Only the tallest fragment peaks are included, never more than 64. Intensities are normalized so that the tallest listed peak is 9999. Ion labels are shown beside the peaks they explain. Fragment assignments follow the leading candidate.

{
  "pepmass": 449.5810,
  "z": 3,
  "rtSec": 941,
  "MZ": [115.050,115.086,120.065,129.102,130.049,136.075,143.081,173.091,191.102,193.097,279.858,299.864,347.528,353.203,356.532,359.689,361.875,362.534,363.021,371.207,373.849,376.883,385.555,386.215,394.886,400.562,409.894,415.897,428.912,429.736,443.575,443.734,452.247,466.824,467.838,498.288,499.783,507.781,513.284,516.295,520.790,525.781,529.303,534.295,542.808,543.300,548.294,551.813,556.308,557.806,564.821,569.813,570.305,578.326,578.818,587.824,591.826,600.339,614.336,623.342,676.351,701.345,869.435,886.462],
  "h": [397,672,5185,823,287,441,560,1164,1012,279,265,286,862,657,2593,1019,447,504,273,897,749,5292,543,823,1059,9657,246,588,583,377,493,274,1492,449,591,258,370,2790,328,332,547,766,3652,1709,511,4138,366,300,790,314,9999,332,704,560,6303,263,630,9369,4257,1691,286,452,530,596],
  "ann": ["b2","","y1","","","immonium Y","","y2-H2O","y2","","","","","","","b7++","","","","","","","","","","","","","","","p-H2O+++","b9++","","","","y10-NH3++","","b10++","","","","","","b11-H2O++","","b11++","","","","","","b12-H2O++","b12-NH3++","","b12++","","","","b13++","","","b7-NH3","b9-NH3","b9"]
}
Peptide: GGGYRARPAKAAAT - 99%
Mods: none | Formula: C57H95N21O17 | Calculated mass: 1345.7215 Da | Intensity explained: 34% | Protein match: Fibrinogen beta chain (FGB, P02675) | Location: 68-81 | Organism: Homo sapiens | Precursor neutral mass: 1345.721 Da | Order not fixed by the main ion series: G3-R7, P8-A9

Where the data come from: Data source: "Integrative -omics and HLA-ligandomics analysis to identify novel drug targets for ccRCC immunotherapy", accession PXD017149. Organism: Homo sapiens. Recorded for this sample: material: tumor tissue; clinical group: clear cell renal cell carcinoma; extract: HLA class II peptides (Tü39 and L243 immunoprecipitation). Which protease was used? None; the peptides were measured undigested. Instrument: LTQ Orbitrap, HCD.